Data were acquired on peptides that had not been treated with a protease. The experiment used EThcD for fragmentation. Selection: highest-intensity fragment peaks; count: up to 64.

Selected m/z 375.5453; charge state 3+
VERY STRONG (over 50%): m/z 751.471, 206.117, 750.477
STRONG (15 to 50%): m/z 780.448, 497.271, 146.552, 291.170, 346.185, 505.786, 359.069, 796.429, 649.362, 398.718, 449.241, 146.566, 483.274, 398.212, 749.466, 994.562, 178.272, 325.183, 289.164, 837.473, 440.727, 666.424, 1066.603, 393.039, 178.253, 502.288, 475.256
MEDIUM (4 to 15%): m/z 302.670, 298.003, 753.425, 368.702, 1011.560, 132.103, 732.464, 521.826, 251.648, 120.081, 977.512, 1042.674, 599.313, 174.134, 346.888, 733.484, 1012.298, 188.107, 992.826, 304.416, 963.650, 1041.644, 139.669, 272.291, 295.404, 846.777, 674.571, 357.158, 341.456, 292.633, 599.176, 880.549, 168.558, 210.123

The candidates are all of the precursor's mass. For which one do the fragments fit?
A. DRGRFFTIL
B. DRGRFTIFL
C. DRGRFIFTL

Candidate A: DRGRFFTIL.

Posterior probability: 99%
Peak annotations:
132.10 y1
780.45 z6
837.47 z7
440.73 b7^2
497.27 b8^2
289.16 c2
346.19 c3
502.29 c4
251.65 c4^2
649.36 c5
325.18 c5^2
796.43 c6
398.72 c6^2
449.24 c7^2
505.79 c8^2
120.08 Imm-F